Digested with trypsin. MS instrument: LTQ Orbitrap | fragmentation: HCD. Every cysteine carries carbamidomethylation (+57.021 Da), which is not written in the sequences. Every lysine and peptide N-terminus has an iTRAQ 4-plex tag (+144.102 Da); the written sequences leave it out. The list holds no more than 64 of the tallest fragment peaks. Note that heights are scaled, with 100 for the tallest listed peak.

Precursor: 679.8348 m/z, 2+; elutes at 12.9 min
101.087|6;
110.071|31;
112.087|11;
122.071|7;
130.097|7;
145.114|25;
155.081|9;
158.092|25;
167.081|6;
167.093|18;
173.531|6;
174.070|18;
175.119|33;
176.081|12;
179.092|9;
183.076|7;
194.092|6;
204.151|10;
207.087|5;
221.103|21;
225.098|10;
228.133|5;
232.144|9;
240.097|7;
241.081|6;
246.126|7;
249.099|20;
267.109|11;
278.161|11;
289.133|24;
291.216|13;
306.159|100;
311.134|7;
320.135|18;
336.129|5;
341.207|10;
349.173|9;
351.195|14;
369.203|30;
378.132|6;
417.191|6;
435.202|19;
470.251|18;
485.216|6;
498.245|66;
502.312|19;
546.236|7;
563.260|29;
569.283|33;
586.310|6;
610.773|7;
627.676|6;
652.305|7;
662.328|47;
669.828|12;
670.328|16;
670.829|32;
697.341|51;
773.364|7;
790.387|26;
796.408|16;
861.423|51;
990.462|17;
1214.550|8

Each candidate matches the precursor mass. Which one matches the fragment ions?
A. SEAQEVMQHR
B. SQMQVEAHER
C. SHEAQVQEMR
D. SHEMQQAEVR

C fits best. Counting the matched b and y ions gives 2 for A, 2 for B, 15 for C and 6 for D.

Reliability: very strong, 99%
Fragment assignments: y1 = 175.12; y2 = 306.16; y3 = 435.20; y4 = 563.26; y5 = 662.33; y6 = 790.39; y7 = 861.42; y8 = 990.46; b1 = 232.14; b2 = 369.20; b3 = 498.25; b4 = 569.28; b5 = 697.34; b5++ = 349.17; b6 = 796.41; y1-NH3 = 158.09; y2-NH3 = 289.13; y3-H2O = 417.19; y4-NH3 = 546.24; y6-NH3 = 773.36; a2 = 341.21; a3 = 470.25; prec-H2O++ = 670.83; internal-QV = 228.13; internal-HE-H2O = 249.10; internal-HE = 267.11; imm. H = 110.07; imm. R-NH3 = 112.09